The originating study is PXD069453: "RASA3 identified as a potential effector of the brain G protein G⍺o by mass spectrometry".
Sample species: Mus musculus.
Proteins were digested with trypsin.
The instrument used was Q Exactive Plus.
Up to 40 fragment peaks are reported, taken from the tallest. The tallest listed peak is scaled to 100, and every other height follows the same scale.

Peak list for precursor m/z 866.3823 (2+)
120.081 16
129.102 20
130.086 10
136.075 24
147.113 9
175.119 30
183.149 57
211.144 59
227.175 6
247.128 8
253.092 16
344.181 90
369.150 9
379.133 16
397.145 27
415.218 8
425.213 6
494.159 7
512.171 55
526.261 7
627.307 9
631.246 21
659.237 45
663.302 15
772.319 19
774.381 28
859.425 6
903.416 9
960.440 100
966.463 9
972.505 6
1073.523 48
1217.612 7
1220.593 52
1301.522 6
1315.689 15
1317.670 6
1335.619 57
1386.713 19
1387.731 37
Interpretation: DGSHDFIGEFTTSYR - secure
Formula: C76H106N20O27
Precursor mass error: -2.1 ppm
Intensity explained: 60%
Bond coverage: 10 of 14
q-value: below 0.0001
Observed mass: 1730.750 Da
Stretches of unproven order: D1-H4, S13-Y14
Fragment ions: 960.44: y8; 1335.62: y11; 512.17: b5; 1220.59: y10; 1073.52: y9; 659.24: b6; 175.12: y1; 774.38: y6; 397.15: b4; 136.08: imm Y; 631.25: a6; 772.32: b7; 253.09: internal-HD; 120.08: imm F; 379.13: b4-H2O; 369.15: a4; 627.31: y5; 903.42: y7; 526.26: y4; 494.16: b5-H2O; 425.21: y3